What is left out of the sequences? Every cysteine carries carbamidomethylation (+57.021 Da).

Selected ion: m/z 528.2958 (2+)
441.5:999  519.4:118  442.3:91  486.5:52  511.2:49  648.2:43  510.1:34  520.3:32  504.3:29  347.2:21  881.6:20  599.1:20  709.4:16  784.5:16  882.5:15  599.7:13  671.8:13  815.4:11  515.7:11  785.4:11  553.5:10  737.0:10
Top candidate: SSPPQLVTAR
Posterior probability: 90%
Close rivals: none in contention
Mods: none | Molecular formula: C45H78N14O15 | Mass error: -0.1 ppm | Cleavages seen: 2 of 9 | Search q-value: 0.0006 | Observed mass: 1054.577 Da
Fragment ions: 347.2 y3 | 441.5 y8(2+) | 519.4 prec-18(2+) | 709.4 b7

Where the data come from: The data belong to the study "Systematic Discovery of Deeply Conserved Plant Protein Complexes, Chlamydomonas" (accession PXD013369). The sample was prepared from Chlamydomonas reinhardtii. Sample details: run type: fraction series; strain: UTEX 2337 (cell wall-less); material: whole cells; extract: nuclear extract (CelLytic PN kit); method: size exclusion fractionation (BioSep-SEC-s4000), Orbitrap Fusion; fraction: 27. Digestion protease: trypsin. Low-resolution MS/MS; allow 0.5 m/z on fragment masses.